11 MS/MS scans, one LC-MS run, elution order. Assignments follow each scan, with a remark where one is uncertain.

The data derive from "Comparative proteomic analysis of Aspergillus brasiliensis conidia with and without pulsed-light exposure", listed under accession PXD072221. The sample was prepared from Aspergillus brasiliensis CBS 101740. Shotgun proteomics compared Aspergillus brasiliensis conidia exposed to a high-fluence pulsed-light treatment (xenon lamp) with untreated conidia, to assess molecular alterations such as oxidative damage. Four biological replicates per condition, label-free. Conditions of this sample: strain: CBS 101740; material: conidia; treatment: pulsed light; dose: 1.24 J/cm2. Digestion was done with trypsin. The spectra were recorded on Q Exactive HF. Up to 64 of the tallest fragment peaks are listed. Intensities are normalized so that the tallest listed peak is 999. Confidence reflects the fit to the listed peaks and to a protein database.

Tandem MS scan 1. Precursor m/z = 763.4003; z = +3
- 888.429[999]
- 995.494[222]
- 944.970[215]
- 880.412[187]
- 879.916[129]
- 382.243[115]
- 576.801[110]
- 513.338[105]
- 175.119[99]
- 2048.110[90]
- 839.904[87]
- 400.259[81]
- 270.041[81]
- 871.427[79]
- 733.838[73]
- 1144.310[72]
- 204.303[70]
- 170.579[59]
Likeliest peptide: GLKTLPP[Oxidation]ESVDSAELQEFRR [very low]
Fragment matches: 175.119 y1; 382.243 b4-H2O; 400.259 b4; 513.338 b5; 839.904 y14++; 879.916 y15-NH3++; 880.412 y15-NH3++ iso1; 888.429 y15++; 944.970 y16++; 995.494 y17++

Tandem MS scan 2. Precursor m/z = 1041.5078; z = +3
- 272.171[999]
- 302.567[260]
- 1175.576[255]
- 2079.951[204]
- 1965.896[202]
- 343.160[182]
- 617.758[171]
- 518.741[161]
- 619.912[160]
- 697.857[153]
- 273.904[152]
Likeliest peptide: DQVADGSVPEETLKTQEEEEVPRAPDPR picked at isotope +1 [low]
Fragment matches: 272.171 y2; 343.160 b3; 1175.576 y20++

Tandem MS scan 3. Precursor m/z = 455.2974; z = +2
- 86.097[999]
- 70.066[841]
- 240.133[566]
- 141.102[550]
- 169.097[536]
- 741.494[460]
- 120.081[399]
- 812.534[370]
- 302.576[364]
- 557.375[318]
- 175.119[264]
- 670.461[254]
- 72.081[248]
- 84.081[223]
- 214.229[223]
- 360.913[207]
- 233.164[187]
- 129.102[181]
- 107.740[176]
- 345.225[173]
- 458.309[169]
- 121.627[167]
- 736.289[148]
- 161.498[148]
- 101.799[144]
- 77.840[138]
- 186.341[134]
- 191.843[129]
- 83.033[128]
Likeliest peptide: PAAIVLLGR [high]
Intensity explained: 65%
Bond coverage: 7 of 8
Order not fixed by the main ion series: L7-G8
Fragment matches: 70.066 imm P; 72.081 imm V; 86.097 imm L/I; 141.102 a2; 169.097 b2; 175.119 y1; 240.133 b3; 345.225 y3; 458.309 y4; 557.375 y5; 670.461 y6; 741.494 y7; 812.534 y8

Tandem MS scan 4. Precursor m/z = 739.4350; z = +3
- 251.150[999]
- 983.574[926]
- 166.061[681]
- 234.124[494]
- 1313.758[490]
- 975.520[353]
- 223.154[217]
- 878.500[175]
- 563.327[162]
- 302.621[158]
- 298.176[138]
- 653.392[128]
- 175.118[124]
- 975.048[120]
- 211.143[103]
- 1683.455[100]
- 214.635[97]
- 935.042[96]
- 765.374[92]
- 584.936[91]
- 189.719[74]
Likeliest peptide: IHPLSINKPLKPLSDW[Trp->Kynurenin]VVR [low]
Fragment matches: 175.118 y1; 211.143 int. PL; 223.154 a2; 251.150 b2; 298.176 int. PLS; 563.327 y4; 653.392 int. PLSINK; 765.374 y6; 878.500 y15++; 935.042 y16++; 975.048 y17-NH3++; 975.520 y8; 983.574 y17++; 1313.758 y11

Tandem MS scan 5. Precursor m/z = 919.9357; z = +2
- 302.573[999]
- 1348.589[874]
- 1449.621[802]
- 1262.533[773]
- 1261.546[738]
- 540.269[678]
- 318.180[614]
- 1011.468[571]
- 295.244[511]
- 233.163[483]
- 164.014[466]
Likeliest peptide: LFGATSSYDENIYTTR picked at isotope +1 [fairly high]
Intensity explained: 63%
Bond coverage: 6 of 15
Order not fixed by the main ion series: L1-G3, S7-Y8, D9-I12, Y13-R16
Fragment matches: 233.163 a2; 318.180 b3; 540.269 y4; 1011.468 y8; 1261.546 y10; 1348.589 y11; 1449.621 y12

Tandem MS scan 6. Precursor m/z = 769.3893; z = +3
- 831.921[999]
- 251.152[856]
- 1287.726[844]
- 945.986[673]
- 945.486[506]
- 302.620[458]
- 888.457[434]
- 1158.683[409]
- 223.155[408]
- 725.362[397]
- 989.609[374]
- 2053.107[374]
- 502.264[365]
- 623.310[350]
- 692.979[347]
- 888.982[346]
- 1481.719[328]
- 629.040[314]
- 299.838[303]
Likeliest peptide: ASQENLNVTFSLVRDETPER picked at isotope +1 [fairly high]
Intensity explained: 37%
Bond coverage: 5 of 19
Order not fixed by the main ion series: A1-E4, N7-V8, T9-E16, T17-R20
Fragment matches: 502.264 y4; 725.362 y12++; 831.921 y14++; 888.457 y15++; 945.486 y16++; 945.986 y16++ iso1

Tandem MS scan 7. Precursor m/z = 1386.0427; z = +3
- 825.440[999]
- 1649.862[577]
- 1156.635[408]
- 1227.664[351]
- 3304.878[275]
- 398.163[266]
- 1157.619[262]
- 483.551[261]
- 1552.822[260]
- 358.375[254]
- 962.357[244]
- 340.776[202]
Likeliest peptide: GNNYAYLVTDEPTKESVIIDPANPPEVAPTLQSQINAGK picked at isotope +2 [low]
Fragment matches: 398.163 int. DPAN; 825.440 y16++; 1156.635 y11; 1227.664 y12; 1552.822 y15; 1649.862 y16

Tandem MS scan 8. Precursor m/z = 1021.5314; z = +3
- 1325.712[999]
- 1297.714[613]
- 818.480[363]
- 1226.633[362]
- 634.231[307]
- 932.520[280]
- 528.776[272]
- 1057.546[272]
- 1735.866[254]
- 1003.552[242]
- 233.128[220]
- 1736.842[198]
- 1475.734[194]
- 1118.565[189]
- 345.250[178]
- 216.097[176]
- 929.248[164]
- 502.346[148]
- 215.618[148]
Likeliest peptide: RPAEVFLNELGVPYEEDVANPNYVVVK picked at isotope +2 [fairly high]
Intensity explained: 62%
Bond coverage: 8 of 26
Order not fixed by the main ion series: R1-E9, L10-G11, P13-Y14, E15-V18, P21-V24, V25-K27
Fragment matches: 345.250 y3; 528.776 b9++; 634.231 int. PYEED; 818.480 y7; 932.520 y8; 1003.552 y9; 1226.633 b11; 1325.712 b12; 1475.734 y13; 1735.866 y15

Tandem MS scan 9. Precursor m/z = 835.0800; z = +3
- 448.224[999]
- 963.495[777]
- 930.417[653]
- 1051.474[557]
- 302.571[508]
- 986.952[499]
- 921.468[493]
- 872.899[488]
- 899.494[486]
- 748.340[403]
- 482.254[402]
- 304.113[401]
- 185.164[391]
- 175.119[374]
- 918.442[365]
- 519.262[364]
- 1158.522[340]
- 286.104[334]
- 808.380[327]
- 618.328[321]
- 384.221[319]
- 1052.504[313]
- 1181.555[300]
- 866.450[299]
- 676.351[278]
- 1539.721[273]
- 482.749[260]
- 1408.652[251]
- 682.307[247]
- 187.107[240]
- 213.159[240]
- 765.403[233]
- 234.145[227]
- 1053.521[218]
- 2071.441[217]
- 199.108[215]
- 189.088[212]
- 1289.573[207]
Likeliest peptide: VLDEVHDLMETSGLPTFVAPM[Oxidation]GK picked at isotope +1 [high]
Intensity explained: 53%
Bond coverage: 11 of 22
Order not fixed by the main ion series: V1-L2, D3-D7, T11-L14, P20-K23
Fragment matches: 185.164 a2; 187.107 y2-NH3; 189.088 int. TS; 199.108 int. PT; 213.159 b2; 384.221 y4-CH4SO; 448.224 y4; 482.254 y9++; 519.262 y5; 618.328 y6; 765.403 y7; 808.380 b7; 866.450 y8; 899.494 y9-CH4SO; 921.468 b8; 963.495 y9; 1052.504 b9; 1181.555 b10; 1408.652 b13-H2O; 1539.721 b14

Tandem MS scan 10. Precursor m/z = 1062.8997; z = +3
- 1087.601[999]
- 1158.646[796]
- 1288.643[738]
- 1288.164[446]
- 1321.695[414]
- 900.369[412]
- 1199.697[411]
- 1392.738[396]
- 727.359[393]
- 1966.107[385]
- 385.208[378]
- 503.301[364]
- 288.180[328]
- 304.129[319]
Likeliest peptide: GVDILIGDVANRDDVLQAYAGVDTVISALGR picked at isotope +1 [fairly high]
Intensity explained: 62%
Bond coverage: 8 of 30
Order not fixed by the main ion series: G1-I4, G7-D14, V15-Q17, G21-I26, S27-R31
Fragment matches: 385.208 b4; 503.301 y5; 727.359 b14++; 1087.601 y11; 1158.646 y12; 1288.164 y25++; 1321.695 y13; 1392.738 y14

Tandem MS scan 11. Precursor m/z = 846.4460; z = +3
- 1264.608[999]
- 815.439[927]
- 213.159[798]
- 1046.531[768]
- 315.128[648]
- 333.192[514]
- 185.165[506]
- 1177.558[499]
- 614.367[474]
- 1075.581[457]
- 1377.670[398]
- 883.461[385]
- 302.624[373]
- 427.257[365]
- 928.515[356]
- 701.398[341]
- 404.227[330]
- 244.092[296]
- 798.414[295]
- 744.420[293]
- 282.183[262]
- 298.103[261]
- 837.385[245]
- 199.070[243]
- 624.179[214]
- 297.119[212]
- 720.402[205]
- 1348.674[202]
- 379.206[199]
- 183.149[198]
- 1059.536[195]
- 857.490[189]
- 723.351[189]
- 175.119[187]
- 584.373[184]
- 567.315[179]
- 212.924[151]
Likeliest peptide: VLVDIGFLSDEGSEFLNSPIAWK picked at isotope +1 [fairly high]
Intensity explained: 51%
Bond coverage: 11 of 22
Order not fixed by the main ion series: V1-L2, V3-D4, I5-F7, L8-E11, G12-E14, P19-I20, W22-K23
Fragment matches: 185.165 a2; 213.159 b2; 282.183 int. PIA; 333.192 y2; 404.227 y3; 427.257 b4; 614.367 y5; 701.398 y6; 744.420 b7; 798.414 y7-NH3; 815.439 y7; 928.515 y8; 1046.531 y19-H2O++; 1075.581 y9; 1348.674 y12